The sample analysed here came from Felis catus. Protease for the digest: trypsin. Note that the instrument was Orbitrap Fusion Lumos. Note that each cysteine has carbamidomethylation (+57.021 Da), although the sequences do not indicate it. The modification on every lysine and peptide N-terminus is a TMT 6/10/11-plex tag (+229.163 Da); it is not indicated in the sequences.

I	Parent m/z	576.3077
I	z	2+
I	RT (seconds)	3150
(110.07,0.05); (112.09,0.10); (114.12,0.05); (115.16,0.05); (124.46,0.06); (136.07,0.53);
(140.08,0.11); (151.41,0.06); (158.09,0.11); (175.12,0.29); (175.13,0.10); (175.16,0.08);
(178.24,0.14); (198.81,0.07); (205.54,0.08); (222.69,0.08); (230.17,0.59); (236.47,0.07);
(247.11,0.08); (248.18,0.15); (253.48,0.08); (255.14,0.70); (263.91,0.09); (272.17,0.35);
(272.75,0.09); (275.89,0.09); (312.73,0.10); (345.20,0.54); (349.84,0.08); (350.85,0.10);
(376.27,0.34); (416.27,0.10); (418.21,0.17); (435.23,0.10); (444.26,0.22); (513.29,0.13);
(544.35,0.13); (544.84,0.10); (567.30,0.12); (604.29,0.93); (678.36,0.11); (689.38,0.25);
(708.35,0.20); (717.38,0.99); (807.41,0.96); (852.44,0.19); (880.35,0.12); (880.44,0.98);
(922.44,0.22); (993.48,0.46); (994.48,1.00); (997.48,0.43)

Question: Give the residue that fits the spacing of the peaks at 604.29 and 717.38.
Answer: Observed difference: 113.09. Matching residue: leucine or isoleucine (L/I). Residue mass: 113.08.

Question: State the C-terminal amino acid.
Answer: Arginine, i.e. R.

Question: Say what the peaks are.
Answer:
| m/z | ion |
|---|---|
| 175.12 | y1+ +R |
| 272.17 | y2+ +P |
| 435.23 | y3+ +Y |
| 708.35 | y5+ +CL |
| 807.41 | y6+ +V |
| 345.20 | b1+ +D |
| 444.26 | b2+ +V |
| 604.29 | b3+ +C |
| 717.38 | b4+ +L |
| 880.44 | b5+ +Y |
| 158.09 | y1-NH3+ |
| 255.14 | y2-NH3+ |
| 418.21 | y3-NH3+ |
| 416.27 | a2+ |
| 689.38 | a4+ |
| 852.44 | a5+ |
| 567.30 | precursor-H2O++ |
| 112.09 | immonium R-NH3 |
| 136.07 | immonium Y |
| 230.17 | intact tag |

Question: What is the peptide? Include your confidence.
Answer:
1. DVCLYPR 99%